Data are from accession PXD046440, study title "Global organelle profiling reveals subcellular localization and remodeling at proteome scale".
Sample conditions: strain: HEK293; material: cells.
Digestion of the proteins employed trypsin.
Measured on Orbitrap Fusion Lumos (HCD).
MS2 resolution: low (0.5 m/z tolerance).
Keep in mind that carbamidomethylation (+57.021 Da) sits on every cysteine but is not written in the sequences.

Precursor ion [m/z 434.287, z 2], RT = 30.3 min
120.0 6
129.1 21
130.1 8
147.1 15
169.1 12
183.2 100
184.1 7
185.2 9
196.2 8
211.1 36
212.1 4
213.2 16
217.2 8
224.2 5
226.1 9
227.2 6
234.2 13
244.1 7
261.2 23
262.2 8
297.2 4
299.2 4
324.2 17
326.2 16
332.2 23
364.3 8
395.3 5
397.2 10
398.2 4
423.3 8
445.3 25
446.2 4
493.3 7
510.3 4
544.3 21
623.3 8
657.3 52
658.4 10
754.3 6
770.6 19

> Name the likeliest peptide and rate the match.
1. PILVLANK (confidence 0.95)

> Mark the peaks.
a2 at 183.2, y6 at 657.3, b2 at 211.1, y4 at 445.3, y3 at 332.2, y2 at 261.2, y5 at 544.3, y1-H2O at 129.1, y7 at 770.6, b3 at 324.2, y1 at 147.1, y6 isotope at 658.4, b4 at 423.3, y2-NH3 at 244.1, a4 at 395.3, y4 isotope at 446.2

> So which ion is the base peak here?
Peak at m/z 183.2, assigned a2: the first 2 residues (PI), charge 1+, minus CO.

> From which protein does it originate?
ADP-ribosylation factor-like protein 13B (ARL13B, Q3SXY8, Homo sapiens), residues 124 to 131 (not unique: other genes encoding it, 1).

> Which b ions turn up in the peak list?
b2, b3 and b4.